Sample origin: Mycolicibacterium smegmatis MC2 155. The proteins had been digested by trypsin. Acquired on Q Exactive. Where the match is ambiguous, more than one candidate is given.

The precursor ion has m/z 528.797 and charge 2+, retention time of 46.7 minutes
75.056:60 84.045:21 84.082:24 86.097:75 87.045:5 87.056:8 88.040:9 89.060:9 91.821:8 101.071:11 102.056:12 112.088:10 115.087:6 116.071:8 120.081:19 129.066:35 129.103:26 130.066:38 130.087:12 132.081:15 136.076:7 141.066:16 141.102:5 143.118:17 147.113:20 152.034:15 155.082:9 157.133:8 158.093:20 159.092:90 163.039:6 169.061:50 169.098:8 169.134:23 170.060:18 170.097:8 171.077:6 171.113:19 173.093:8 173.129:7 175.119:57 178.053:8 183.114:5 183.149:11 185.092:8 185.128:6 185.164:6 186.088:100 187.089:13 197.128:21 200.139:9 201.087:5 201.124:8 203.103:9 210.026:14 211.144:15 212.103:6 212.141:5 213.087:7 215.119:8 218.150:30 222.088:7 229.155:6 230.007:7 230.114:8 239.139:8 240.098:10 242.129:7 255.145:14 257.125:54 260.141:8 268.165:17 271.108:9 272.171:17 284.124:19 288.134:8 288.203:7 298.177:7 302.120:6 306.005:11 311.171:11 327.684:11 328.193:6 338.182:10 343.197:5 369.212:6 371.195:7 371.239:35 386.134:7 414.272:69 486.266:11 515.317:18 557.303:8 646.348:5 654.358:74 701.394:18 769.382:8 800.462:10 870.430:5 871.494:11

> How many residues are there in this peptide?
10 residues long.

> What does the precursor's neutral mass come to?
Take the m/z, subtract 1.00728, multiply what remains by 2, and you get 1055.579 Da.

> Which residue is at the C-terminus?
K, lysine.

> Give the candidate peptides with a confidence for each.
GQAVWTPVAK, high, 99%

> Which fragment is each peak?
* 147.113 = y1+ +K
* 218.150 = y2+ +A
* 414.272 = y4+ +PV
* 515.317 = y5+ +T
* 701.394 = y6+ +W
* 800.462 = y7+ +V
* 871.494 = y8+ +A
* 186.088 = b2+ +GQ
* 257.125 = b3+ +A
* 129.103 = y1-H2O+
* 130.087 = y1-NH3+
* 200.139 = y2-H2O+
* 201.124 = y2-NH3+
* 169.061 = b2-NH3+
* 240.098 = b3-NH3+
* 338.182 = b4-H2O+
* 158.093 = a2+
* 268.165 = internal-PVA
* 298.177 = internal-TPV
* 369.212 = internal-TPVA
* 84.045 = immonium Q-NH3
* 84.082 = immonium K-NH3
* 101.071 = immonium Q
* 159.092 = immonium W
* 187.089 = b2+ isotope
Probably co-isolated: WTDPADVPR, charge 2, m/z 528.76; its peaks: y1+ 175.119, y2+ 272.171, b2+ 288.134, y3+ 371.239, y4+ 486.266, y5+ 557.303, y6+ 654.358, y7+ 769.382, y8+ 870.430